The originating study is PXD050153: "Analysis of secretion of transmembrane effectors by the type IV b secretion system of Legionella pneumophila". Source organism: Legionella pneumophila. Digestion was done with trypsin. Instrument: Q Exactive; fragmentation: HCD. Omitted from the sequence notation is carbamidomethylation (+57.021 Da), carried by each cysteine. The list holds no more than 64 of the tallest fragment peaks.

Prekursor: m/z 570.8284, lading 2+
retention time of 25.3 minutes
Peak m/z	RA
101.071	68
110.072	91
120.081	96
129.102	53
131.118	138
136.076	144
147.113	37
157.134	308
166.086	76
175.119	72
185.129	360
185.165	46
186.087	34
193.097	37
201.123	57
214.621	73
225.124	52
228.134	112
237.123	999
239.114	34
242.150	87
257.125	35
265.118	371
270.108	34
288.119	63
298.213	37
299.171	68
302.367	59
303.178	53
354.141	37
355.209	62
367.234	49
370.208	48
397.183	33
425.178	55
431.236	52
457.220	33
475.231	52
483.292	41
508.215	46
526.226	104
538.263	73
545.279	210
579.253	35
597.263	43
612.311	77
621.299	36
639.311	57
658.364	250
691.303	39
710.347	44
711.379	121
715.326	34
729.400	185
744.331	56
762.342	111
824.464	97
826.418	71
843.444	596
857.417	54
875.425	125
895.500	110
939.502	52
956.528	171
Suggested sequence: ALINALNQQR (confidence 99%)
Formula: C48H85N17O15; Precursor error: +1.0 ppm; Explained intensity: 37%; Bonds covered: 8 of 9; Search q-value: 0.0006; From protein: DNA polymerase III subunit gamma/tau (dnaX, A0AAP3MBR0); Taxon: Legionella pneumophila; Neutral mass: 1139.642 Da; Residues whose order the peaks leave open: A1-L2
Peaks accounted for: [(101.071, "Q immonium"), (157.134, "a2"), (175.119, "y1"), (185.129, "b2"), (298.213, "b3"), (299.171, "internal-INA"), (303.178, "y2"), (431.236, "y3"), (483.292, "b5"), (545.279, "y4"), (658.364, "y5"), (729.400, "y6"), (826.418, "y7-NH3"), (843.444, "y7"), (939.502, "y8-NH3"), (956.528, "y8")]